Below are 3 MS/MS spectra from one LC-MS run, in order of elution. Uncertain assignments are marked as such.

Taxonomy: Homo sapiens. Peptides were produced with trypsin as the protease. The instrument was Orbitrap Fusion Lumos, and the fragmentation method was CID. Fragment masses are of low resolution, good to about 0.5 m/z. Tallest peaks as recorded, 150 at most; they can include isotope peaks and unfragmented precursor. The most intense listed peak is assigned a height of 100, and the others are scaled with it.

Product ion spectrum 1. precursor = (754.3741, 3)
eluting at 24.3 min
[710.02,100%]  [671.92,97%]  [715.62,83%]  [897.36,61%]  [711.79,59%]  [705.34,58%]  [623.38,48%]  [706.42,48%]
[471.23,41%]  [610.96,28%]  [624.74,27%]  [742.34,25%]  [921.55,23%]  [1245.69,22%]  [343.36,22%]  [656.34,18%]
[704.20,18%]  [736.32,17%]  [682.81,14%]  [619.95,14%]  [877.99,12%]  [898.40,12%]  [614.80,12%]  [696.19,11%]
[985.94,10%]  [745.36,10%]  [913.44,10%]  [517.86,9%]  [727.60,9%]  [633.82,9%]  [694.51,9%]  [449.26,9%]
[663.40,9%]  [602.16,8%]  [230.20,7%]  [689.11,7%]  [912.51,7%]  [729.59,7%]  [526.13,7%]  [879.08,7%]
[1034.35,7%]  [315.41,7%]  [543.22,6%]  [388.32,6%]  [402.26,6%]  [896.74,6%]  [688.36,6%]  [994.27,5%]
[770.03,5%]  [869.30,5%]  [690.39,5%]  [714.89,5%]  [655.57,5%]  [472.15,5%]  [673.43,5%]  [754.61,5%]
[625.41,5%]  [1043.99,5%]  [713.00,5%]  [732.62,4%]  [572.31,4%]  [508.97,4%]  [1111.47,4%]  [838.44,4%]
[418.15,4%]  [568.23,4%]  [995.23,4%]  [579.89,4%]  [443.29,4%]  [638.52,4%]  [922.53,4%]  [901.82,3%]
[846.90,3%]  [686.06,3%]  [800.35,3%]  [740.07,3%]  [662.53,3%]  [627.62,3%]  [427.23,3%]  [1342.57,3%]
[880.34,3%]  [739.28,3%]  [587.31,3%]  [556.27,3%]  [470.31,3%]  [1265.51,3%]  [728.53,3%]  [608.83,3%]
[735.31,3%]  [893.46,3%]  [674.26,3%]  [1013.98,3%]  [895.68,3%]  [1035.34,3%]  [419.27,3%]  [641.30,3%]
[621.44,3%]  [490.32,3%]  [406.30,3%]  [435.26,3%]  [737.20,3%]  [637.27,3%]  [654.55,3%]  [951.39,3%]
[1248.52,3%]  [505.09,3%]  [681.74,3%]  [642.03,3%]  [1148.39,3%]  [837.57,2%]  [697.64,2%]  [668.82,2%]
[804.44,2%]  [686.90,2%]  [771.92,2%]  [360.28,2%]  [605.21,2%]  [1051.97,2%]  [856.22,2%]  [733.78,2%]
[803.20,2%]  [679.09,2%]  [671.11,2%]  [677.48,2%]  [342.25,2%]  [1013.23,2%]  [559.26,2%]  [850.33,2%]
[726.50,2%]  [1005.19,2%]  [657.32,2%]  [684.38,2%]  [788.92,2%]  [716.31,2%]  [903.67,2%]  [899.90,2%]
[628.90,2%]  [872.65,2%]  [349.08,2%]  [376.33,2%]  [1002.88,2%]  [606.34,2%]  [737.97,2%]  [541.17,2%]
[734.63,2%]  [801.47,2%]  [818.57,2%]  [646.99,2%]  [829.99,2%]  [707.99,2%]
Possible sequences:
- [TMT6plex]-IQPSS[Phospho]PPPNHPNNHLFR, 0.80
- [TMT6plex]-IQPS[Phospho]SPPPNHPNNHLFR, 0.20
The site of the modification is ambiguous.
Neutral mass: 2260.100 Da
Fragment ions (top candidate): [(343.36, "b1"), (435.26, "y3"), (449.26, "y7^2"), (471.23, "b2"), (472.15, "b2+i"), (517.86, "y8^2"), (572.31, "y4"), (623.38, "y10^2"), (633.82, "b10-H3PO4^2"), (671.92, "y11^2"), (682.81, "b10^2 or b11-H3PO4^2"), (800.35, "y6"), (801.47, "y6+i"), (897.36, "y7"), (898.40, "y7+i"), (921.55, "b15-H3PO4^2"), (1245.69, "y10"), (1342.57, "y11")]

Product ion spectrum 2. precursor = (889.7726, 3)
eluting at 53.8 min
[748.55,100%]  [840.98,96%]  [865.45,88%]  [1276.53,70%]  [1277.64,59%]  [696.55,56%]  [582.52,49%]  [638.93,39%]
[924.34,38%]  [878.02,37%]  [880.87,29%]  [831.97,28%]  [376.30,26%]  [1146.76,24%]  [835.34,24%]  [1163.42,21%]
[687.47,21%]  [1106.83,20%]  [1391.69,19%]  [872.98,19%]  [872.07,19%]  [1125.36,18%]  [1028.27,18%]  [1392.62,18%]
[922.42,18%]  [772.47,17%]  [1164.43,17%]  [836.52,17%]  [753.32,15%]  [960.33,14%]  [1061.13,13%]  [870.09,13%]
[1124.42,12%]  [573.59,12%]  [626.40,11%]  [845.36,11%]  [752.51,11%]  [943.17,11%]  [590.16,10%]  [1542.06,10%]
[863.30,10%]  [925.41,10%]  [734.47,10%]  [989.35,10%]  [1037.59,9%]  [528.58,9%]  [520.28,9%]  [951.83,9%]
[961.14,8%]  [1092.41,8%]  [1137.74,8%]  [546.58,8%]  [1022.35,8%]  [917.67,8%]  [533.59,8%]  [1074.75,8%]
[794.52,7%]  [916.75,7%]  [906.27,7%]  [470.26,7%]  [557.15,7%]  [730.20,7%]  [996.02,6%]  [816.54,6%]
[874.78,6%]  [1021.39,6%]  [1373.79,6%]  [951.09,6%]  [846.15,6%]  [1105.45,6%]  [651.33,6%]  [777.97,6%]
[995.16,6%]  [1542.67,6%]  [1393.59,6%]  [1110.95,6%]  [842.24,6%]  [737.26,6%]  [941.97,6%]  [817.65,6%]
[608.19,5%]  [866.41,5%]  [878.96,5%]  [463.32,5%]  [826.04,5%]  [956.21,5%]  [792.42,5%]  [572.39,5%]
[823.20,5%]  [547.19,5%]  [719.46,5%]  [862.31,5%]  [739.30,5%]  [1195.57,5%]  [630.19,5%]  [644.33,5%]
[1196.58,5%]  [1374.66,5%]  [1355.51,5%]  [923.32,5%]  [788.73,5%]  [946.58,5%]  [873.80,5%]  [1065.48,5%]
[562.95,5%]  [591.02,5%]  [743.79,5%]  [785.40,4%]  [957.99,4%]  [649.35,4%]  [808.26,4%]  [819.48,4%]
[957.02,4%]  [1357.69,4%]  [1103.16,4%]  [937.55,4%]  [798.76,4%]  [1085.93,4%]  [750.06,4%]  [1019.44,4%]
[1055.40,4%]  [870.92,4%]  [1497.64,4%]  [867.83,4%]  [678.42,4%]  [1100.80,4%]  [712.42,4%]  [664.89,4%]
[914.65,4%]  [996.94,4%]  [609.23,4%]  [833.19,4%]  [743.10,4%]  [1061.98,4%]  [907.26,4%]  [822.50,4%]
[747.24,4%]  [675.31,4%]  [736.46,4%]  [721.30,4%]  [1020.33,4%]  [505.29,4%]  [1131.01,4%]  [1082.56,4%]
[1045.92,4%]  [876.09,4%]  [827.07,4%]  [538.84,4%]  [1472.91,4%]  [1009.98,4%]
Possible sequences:
- [TMT6plex]-AASS[Phospho]PSNPAALPVASDSSPMGSK[TMT6plex], 0.70
- [TMT6plex]-AAS[Phospho]SPSNPAALPVASDSSPMGSK[TMT6plex], 0.25
The site of the modification is ambiguous.
Neutral mass: 2666.296 Da
Fragment ions (top candidate): [(376.30, "y1"), (463.32, "y2"), (520.28, "y3"), (608.19, "b4-H2O"), (638.93, "b11^2"), (651.33, "y4"), (687.47, "b12^2 or y12-H2O^2"), (696.55, "y12^2"), (712.42, "b6-H3PO4"), (748.55, "y5"), (753.32, "y13^2"), (772.47, "b14^2"), (835.34, "y6"), (922.42, "y7"), (924.34, "b7"), (925.41, "b7+i"), (960.33, "b18^2 or b19-H3PO4^2"), (1019.44, "y8-H2O"), (1021.39, "b8"), (1037.59, "y8"), (1092.41, "b9"), (1124.42, "y9"), (1146.76, "b22^2"), (1163.42, "b10"), (1164.43, "b10+i"), (1195.57, "y10"), (1276.53, "b11"), (1277.64, "b11+i"), (1391.69, "y12"), (1392.62, "y12+i")]

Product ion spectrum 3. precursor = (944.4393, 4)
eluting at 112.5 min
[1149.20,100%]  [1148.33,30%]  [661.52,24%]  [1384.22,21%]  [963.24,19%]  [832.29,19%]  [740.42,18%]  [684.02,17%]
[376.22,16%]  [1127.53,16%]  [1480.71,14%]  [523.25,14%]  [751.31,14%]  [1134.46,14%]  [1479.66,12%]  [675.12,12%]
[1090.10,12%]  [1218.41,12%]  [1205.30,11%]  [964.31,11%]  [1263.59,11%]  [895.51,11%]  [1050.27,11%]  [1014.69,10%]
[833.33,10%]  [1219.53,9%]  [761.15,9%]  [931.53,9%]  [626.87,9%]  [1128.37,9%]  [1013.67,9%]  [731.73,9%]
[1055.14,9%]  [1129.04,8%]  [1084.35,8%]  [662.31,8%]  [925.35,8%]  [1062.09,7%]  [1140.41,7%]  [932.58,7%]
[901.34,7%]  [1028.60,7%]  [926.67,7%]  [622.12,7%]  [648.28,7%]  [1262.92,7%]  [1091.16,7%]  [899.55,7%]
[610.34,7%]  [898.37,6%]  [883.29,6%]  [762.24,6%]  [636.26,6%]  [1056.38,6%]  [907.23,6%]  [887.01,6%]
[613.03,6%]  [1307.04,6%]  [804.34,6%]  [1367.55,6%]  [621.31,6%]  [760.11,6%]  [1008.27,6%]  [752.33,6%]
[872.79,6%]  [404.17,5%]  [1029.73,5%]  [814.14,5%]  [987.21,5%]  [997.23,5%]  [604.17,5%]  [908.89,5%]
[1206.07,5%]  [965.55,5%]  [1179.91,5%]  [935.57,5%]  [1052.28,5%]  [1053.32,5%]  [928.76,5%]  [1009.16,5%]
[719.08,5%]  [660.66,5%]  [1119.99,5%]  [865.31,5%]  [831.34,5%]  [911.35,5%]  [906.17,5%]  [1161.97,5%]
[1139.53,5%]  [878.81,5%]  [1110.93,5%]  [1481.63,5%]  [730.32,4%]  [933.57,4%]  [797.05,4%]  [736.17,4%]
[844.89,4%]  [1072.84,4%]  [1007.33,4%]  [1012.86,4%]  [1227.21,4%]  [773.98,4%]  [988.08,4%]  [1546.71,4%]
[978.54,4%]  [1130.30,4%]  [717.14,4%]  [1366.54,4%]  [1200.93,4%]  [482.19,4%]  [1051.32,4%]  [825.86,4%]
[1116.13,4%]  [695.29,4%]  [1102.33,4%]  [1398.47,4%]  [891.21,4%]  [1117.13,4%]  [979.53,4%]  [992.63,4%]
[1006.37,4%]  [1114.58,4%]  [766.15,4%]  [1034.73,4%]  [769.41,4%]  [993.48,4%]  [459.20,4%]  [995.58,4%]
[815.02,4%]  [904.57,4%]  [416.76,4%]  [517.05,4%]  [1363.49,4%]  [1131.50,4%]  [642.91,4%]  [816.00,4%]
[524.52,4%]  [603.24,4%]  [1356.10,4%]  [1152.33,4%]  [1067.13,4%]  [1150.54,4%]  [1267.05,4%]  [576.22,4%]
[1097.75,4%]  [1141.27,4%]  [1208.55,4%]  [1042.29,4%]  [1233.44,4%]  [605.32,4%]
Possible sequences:
- [TMT6plex]-MASELAMSNSDLPTS[Phospho]PLAMEYVNDFDLM[Oxidation]K[TMT6plex], 0.85
- [TMT6plex]-MASELAMSNSDLPT[Phospho]SPLAMEYVNDFDLM[Oxidation]K[TMT6plex], 0.10
- [TMT6plex]-MASELAMSNSDLPTSPLAMEY[Phospho]VNDFDLM[Oxidation]K[TMT6plex], 0.05
The site of the modification is ambiguous.
Calculated monoisotopic mass: 3773.7355 Da; Neutral mass: 3773.728 Da
Fragment ions (top candidate): [(376.22, "y1"), (404.17, "a2"), (523.25, "y2"), (636.26, "y3"), (648.28, "b4"), (740.42, "b12^2"), (751.31, "y4"), (752.33, "y4+i"), (832.29, "b6"), (833.33, "b6+i"), (898.37, "y5"), (1014.69, "b18-H3PO4^2"), (1127.53, "y7"), (1128.37, "y7+i"), (1129.04, "b19^2"), (1148.33, "y17^2"), (1205.30, "y18^2"), (1208.55, "y8-H2O"), (1366.54, "b11"), (1479.66, "b12")]